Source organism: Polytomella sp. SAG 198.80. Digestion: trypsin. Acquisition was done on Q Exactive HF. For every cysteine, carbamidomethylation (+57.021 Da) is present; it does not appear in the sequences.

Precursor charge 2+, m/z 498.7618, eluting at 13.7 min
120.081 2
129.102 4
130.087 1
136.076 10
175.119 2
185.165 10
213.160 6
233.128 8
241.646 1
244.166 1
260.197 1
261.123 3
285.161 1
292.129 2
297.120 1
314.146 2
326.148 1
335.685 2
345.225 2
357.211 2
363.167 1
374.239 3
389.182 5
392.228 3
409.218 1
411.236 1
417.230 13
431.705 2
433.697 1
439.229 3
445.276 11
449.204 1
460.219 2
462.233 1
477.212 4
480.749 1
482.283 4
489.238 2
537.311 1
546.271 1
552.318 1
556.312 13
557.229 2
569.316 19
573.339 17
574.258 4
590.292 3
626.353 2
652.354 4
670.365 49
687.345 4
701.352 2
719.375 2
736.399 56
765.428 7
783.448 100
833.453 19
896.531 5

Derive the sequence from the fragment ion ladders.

Neutral precursor mass: 995.509 Da, from m/z 498.7618 at charge 2+.

y fragments, read from the C-terminus, starting with one water and one proton (19.018):
y2 260.197: +241.179 = possibly K + L/I (order not shown)
y3 374.239: +114.042 = N
y4 445.276: +71.037 = A
y5 573.339: +128.063 = Q
y6 736.399: +163.060 = Y
y7 833.453: +97.054 = P
Gap from the last y ion to MH+: 163.06 = Y

That gives YPYQAN(241.179 Da); these steps do not settle the rest.

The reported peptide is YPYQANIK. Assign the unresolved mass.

241.179 Da is IK, whose residues add up to 241.179.
Calculated mass 995.508 Da; observed 995.509 Da.

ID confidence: high
What each peak is:
129.102  y1-H2O
130.087  y1-NH3
136.076  immonium Y
233.128  a2
260.197  y2
261.123  b2
314.146  int. QAN
357.211  y3-NH3
363.167  int. YQA
374.239  y3
389.182  int. PYQ
417.230  y7(2+)
445.276  y4
460.219  int. PYQA
477.212  int. YQAN
556.312  y5-NH3
573.339  y5
574.258  int. PYQAN
687.345  int. PYQANI
719.375  y6-NH3
736.399  y6
833.453  y7